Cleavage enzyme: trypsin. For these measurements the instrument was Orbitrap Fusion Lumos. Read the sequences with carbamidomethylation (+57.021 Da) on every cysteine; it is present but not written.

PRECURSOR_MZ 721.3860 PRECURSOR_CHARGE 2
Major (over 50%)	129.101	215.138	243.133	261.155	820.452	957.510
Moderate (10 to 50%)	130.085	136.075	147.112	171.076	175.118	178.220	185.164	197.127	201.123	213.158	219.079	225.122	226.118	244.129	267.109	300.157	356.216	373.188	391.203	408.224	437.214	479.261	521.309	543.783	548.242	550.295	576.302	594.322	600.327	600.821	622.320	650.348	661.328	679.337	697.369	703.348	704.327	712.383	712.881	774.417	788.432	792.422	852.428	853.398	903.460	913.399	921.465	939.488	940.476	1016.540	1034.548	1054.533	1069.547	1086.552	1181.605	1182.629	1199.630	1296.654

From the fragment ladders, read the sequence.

The precursor appears at m/z 721.3860 with charge 2+; its neutral mass is 1440.757 Da.

Here is the y series, read from the C-terminus and starting from water plus a proton (19.018):
y1 147.112: +128.094 = K
y2 261.155: +114.043 = N
y3 408.224: +147.069 = F
y4 521.309: +113.085 = L/I
y5 650.348: +129.039 = E
y7 820.452: +170.104 = tentatively A + V, or G + L/I, order unknown
y8 957.510: +137.058 = H
y9 1086.552: +129.042 = E
y10 1199.630: +113.078 = L/I
Last y ion to MH+: 242.13 = tentatively E + L/I, or K + N, order unknown

b ladder, starting at 1.007 for a proton, read from the N-terminus:
b2 243.133: +242.126 = tentatively E + L/I, or K + N, order unknown
b3 356.216: +113.083 = L/I
b5 622.320: +266.104 = tentatively E + H, order unknown
b6 679.337: +57.017 = G
b7 792.422: +113.085 = L/I
b8 921.465: +129.043 = E
b9 1034.548: +113.083 = L/I
b10 1181.605: +147.057 = F
Last b ion to whole peptide (MH+, less water): 242.15 = tentatively K + N, order unknown

Together the steps give [242.126]LEHGLELFNK, with each open stretch written as its mass. Any L could be I.

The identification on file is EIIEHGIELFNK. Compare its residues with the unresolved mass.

242.126 = EI (calculated 242.127)
The whole peptide comes to 1440.761 Da, against 1440.757 measured.

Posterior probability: 0.99
Fragment annotation: 215.138 a2 | 129.101 y1-H2O | 243.133 b2 | 261.155 y2 | 957.510 y8 | 820.452 y7 | 921.465 b8 | 679.337 b6 | 147.112 y1 | 792.422 b7 | 1034.548 b9 | 479.261 y8^2 | 712.881 p-NH3^2 | 712.383 p-H2O^2 | 1199.630 y10 | 437.214 int(IEHG) | 1086.552 y9 | 244.129 y2-NH3 | 408.224 y3 | 903.460 b8-H2O | 130.085 y1-NH3 | 661.328 b6-H2O | 600.327 y10^2 | 650.348 y5 | 1016.540 b9-H2O | 1181.605 b10 | 594.322 a5 | 622.320 b5 | 356.216 b3 | 521.309 y4 | 225.122 b2-H2O | 267.109 int(EH) | 940.476 y8-NH3 | 774.417 b7-H2O | 543.783 y9^2